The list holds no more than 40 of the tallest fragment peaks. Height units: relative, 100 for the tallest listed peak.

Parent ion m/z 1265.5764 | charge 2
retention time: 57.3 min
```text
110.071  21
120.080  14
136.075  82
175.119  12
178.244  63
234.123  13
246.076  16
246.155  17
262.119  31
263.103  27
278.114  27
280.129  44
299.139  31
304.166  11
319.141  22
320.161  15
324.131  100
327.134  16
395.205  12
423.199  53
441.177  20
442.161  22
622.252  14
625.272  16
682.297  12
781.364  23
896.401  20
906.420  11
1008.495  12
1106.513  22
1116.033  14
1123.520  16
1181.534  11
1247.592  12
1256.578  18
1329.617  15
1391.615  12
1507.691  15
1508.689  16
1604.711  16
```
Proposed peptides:
1) DAHVW(ox)GVNLDGNNVNFGVYYNF - 0.40
2) another sequence or form - 0.60
Assigned peaks:
```text
110.071  21 = H immonium
120.080  14 = F immonium
136.075  82 = Y immonium
175.119  12 = ?
178.244  63 = ?
234.123  13 = ?
246.076  16 = ?
246.155  17 = ?
262.119  31 = y2-H2O
263.103  27 = y2-NH3
278.114  27 = int. YN
280.129  44 = y2
299.139  31 = int. YY-CO
304.166  11 = int. FGV
319.141  22 = int. NFG
320.161  15 = int. GVY
324.131  100 = b3
327.134  16 = int. YY
395.205  12 = a4
423.199  53 = b4
441.177  20 = int. YYN
442.161  22 = ?
622.252  14 = ?
625.272  16 = b5
682.297  12 = b6
781.364  23 = b7
896.401  20 = ?
906.420  11 = ?
1008.495  12 = b9
1106.513  22 = ?
1116.033  14 = ?
1123.520  16 = b10
1181.534  11 = ?
1247.592  12 = ?
1256.578  18 = prec-H2O 2+
1329.617  15 = ?
1391.615  12 = b13-NH3
1507.691  15 = b14
1508.689  16 = b14 13C
1604.711  16 = b15-NH3
```

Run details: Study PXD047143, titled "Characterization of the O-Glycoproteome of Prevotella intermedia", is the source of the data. Sample species: Prevotella intermedia ATCC 25611 = DSM 20706. Conditions of this sample: strain: ATCC 25611. The peptides result from digestion with trypsin. Measurements were performed with Orbitrap Fusion Lumos as the instrument.